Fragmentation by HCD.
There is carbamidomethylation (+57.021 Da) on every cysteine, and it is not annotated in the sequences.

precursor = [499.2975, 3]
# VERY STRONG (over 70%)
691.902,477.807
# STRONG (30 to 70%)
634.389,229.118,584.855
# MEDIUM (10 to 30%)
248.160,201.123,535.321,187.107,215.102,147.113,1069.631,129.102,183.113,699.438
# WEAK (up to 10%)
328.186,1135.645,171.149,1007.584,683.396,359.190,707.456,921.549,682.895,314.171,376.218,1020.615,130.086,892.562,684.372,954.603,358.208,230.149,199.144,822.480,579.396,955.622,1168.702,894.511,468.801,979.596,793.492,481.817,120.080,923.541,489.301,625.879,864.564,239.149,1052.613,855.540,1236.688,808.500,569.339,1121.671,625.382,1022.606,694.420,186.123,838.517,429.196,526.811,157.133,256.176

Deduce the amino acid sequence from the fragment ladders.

The precursor appears at m/z 499.2975 with charge 3+; its neutral mass is 1494.871 Da.

We read the y series from the C-terminus, starting from water plus a proton (19.018):
y1 147.113: +128.095 = K
y2 248.160: +101.047 = T
y3 376.218: +128.058 = Q
y4 489.301: +113.083 = L/I
y6 699.438: +210.137 = a gap (could be L/I + P, in either order)
y7 855.540: +156.102 = R
y8 954.603: +99.063 = V
y9 1069.631: +115.028 = D
y10 1168.702: +99.071 = V
Subtract the last y ion from the whole peptide (MH+): 327.18 = a stretch of undetermined residues

With a proton (1.007) as the starting point, the b ladder from the N-terminus reads:
b2 229.118: +228.111 = a gap (could be D + L/I, or E + V, or M + P, in either order)
b3 328.186: +99.068 = V
b? 1007.584: +679.398 = a stretch of undetermined residues

Result: [228.111]VVDVR[210.137]LQTK, incomplete where a mass is shown. Mass does not tell L from I, so L stands for either.

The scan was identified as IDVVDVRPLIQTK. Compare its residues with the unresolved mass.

228.111: ID, 228.111 by calculation
210.137: PL, 210.137 by calculation
Whole peptide: calculated 1494.877 Da, measured 1494.871.

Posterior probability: 99%
Peak assignments: y1-18 = 129.102 | y1-17 = 130.086 | y1 = 147.113 | VV-28 internal = 171.149 | DV-28 internal = 187.107 | VV internal = 199.144 | a2 = 201.123 | DV internal = 215.102 | b2 = 229.118 | y2-18 = 230.149 | y2 = 248.160 | VR internal = 256.176 | DVV internal = 314.171 | b3 = 328.186 | y3-18 = 358.208 | y3-17 = 359.190 | y3 = 376.218 | DVVD internal = 429.196 | y8-18^2 = 468.801 | y8^2 = 477.807 | y4 = 489.301 | y9-17^2 = 526.811 | y9^2 = 535.321 | y10^2 = 584.855 | y11-18^2 = 625.382 | y11-17^2 = 625.879 | y11^2 = 634.389 | y12-18^2 = 682.895 | y12-18^2 iso1 = 683.396 | y12^2 = 691.902 | y6 = 699.438 | y7-17 = 838.517 | y7 = 855.540 | y8 = 954.603 | a9 = 979.596 | b9 = 1007.584 | y9-17 = 1052.613 | y9 = 1069.631 | y10 = 1168.702